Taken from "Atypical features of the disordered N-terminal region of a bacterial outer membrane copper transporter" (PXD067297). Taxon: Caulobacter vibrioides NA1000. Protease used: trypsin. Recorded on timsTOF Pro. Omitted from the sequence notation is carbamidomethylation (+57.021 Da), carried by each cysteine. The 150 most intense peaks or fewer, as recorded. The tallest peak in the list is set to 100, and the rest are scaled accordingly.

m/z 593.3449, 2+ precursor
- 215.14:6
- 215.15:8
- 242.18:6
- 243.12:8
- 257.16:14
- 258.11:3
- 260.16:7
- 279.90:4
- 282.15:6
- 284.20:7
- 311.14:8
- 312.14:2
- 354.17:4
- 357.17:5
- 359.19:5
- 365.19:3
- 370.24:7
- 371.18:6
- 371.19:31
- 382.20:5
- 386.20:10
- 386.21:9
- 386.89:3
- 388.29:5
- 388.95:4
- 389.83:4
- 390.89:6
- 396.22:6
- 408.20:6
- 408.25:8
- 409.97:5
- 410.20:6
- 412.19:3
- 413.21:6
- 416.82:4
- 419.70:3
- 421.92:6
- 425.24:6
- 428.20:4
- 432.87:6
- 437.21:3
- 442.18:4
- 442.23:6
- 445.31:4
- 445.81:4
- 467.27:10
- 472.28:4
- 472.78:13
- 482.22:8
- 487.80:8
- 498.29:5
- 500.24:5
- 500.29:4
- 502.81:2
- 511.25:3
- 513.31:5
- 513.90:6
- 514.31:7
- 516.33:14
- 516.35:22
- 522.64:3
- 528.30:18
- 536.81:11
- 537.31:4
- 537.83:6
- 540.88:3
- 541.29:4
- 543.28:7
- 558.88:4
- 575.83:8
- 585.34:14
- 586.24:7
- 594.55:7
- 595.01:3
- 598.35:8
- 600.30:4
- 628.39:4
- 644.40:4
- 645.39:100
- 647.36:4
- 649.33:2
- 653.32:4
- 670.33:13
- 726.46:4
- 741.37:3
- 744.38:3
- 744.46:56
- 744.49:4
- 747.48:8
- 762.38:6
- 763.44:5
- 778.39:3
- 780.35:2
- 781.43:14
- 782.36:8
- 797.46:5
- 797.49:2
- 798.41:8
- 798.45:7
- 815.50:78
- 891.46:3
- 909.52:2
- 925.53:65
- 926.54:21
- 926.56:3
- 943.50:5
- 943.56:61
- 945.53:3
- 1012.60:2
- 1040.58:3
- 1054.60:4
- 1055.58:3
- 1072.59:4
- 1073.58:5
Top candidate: LEQAVEAGKIK, 99%
Mass error: -1.0 ppm
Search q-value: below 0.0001
From protein: Large ribosomal subunit protein uL15 (rplO, B8H4F3)
Precursor neutral mass: 1184.675 Da
Stretches of unproven order: K9-K11
Peak assignments: 215.14 [a2] | 242.18 [y2-H2O] | 257.16 [AGK internal] | 258.11 [EQ internal] | 354.17 [b3-NH3] | 357.17 [VEAG internal] | 370.24 [AGKI internal] | 371.19 [b3] | 388.29 [y3] | 408.25 [y8++] | 442.23 [b4] | 445.31 [y4] | 472.28 [y9++] | 516.35 [y5] | 528.30 [y10-NH3++] | 536.81 [y10++] | 537.31 [y10++ isotope] | 541.29 [b5] | 645.39 [y6] | 653.32 [b6-NH3] | 670.33 [b6] | 726.46 [y7-H2O] | 741.37 [b7] | 744.46 [y7] | 797.49 [y8-H2O] | 798.41 [b8] | 815.50 [y8] | 925.53 [y9-H2O] | 926.54 [y9-H2O isotope] | 943.56 [y9] | 1054.60 [y10-H2O] | 1055.58 [y10-NH3] | 1072.59 [y10] | 1073.58 [y10 isotope]